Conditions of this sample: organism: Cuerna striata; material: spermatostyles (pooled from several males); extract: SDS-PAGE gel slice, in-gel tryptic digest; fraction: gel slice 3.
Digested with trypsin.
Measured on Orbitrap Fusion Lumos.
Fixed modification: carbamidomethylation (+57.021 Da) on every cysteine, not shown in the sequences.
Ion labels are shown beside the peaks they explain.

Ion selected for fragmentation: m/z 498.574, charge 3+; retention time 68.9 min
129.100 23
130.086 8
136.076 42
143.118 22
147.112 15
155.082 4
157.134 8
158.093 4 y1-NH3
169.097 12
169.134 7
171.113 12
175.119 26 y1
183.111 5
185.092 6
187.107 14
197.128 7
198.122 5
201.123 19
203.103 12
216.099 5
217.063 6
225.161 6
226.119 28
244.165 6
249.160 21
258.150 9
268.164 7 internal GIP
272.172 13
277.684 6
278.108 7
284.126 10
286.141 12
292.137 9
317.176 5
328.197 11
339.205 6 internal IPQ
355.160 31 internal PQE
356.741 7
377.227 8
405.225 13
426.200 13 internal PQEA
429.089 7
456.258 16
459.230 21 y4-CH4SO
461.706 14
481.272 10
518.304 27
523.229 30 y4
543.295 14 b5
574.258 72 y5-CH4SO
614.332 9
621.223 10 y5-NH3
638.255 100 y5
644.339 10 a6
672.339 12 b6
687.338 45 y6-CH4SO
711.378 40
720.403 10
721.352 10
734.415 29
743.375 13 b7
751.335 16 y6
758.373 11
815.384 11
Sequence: FGIPQEAIDSM(ox)NR
P(correct): 0.99
Modified residues: oxidation on M11 | Monoisotopic mass: 1492.6980 Da | Backbone bonds with an ion: 6 of 12 | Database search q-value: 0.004 | Precursor neutral mass: 1492.700 Da | Residues whose order the peaks leave open: F1-Q5, S10-N12